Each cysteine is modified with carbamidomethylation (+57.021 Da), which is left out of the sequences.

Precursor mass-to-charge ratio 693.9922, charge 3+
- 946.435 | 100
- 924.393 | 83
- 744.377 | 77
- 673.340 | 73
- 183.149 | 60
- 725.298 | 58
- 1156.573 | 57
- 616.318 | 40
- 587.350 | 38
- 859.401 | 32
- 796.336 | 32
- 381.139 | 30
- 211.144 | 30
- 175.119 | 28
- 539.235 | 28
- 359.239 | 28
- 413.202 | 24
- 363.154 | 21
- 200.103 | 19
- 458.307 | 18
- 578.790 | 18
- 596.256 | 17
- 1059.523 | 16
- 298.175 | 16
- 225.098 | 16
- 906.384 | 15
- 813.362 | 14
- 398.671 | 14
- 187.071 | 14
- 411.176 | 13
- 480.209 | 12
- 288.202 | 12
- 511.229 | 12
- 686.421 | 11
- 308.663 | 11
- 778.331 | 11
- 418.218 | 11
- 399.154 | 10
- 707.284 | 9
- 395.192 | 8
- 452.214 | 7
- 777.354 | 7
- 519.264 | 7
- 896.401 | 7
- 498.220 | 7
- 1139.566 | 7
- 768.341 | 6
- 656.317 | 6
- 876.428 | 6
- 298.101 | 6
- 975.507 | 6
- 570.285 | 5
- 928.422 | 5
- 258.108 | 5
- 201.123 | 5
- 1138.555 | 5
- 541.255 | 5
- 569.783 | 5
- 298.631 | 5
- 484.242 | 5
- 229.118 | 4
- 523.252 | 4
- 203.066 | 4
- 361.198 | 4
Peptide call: HSWQGEAQPLSDAGPTGWR
Posterior probability: 99%
Mods: none
Formula: C91H130N28O29
Calculated mass: 2078.9559 Da
Precursor mass error: -0.5 ppm
Share of listed intensity explained: 81%
Cleavages seen: 17 of 18
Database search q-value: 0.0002
Fragment matches: 946.435 (y9) | 924.393 (b8) | 744.377 (y7) | 673.340 (y6) | 183.149 (int(PL-CO)) | 725.298 (b6) | 1156.573 (y11) | 616.318 (y5) | 859.401 (y8) | 796.336 (b7) | 211.144 (int(PL)) | 175.119 (y1) | 539.235 (b4) | 413.202 (int(PLSD)) | 363.154 (b6++) | 200.103 (int(AQ)) | 578.790 (y11++) | 596.256 (b5) | 1059.523 (y10) | 298.175 (int(PLS)) | 225.098 (b2) | 906.384 (b8-H2O) | 398.671 (b7++) | 187.071 (int(GE)) | 411.176 (b3) | 511.229 (b9++) | 308.663 (y5++) | 778.331 (b7-H2O) | 418.218 (y3) | 707.284 (b6-H2O) | 519.264 (y4) | 896.401 (a8) | 1139.566 (y11-H2O iso1) | 768.341 (a7) | 656.317 (y6-NH3) | 570.285 (y11-H2O++ iso1) | 258.108 (int(GEA)) | 201.123 (int(LS)) | 1138.555 (y11-H2O) | 541.255 (int(PLSDAG)) | 569.783 (y11-H2O++) | 298.631 (b5++) | 484.242 (int(PLSDA)) | 203.066 (int(SD)) | 361.198 (y2)

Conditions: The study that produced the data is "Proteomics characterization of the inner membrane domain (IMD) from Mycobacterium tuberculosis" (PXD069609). Taxonomy: Mycobacterium tuberculosis TBR27. Membrane fractions pelleted, SDS-PAGE short run, in-gel trypsin digestion; nanoLC on C18 column, 150 min gradient, Q Exactive DDA, HCD. Sample conditions: material: inner membrane domain fraction; medium: Middlebrook 7H9 with OADC. Proteins were proteolysed with trypsin. Instrument = Q Exactive.